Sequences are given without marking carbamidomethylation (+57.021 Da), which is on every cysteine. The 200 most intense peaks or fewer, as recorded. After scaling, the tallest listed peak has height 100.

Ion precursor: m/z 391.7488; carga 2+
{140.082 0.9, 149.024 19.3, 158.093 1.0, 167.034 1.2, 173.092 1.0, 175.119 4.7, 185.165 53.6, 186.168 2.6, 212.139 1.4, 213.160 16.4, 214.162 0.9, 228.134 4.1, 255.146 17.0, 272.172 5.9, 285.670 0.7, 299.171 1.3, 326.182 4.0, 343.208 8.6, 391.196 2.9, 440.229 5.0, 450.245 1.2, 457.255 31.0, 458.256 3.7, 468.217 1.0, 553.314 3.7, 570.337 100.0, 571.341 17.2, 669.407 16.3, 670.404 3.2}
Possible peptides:
- LVLNAPR 99%
Modified residues: none | Chemical formula: C35H63N11O9 | Calculated monoisotopic mass: 781.4810 Da | Error: +2.6 ppm | Backbone bonds with an ion: 6 of 6 | Source protein: Acetyltransferase, GNAT family (BruAb1_1881, Q57AZ1) | Taxon: Brucella abortus
Marked peaks: 158.093 -> y1-NH3, 175.119 -> y1, 185.165 -> a2, 186.168 -> a2 isotope, 213.160 -> b2, 214.162 -> b2 isotope, 228.134 -> int(LN), 255.146 -> y2-NH3, 272.172 -> y2, 285.670 -> y5++, 299.171 -> int(LNA), 326.182 -> y3-NH3, 343.208 -> y3, 440.229 -> y4-NH3, 457.255 -> y4, 458.256 -> y4 isotope, 553.314 -> y5-NH3, 570.337 -> y5, 571.341 -> y5 isotope, 669.407 -> y6, 670.404 -> y6 isotope

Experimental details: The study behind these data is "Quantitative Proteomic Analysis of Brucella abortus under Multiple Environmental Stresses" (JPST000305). The sample under study is from Brucella abortus. Recorded for this sample: strain: 104-M; material: cells. The proteins had been digested by trypsin. Analysis was carried out on Q Exactive.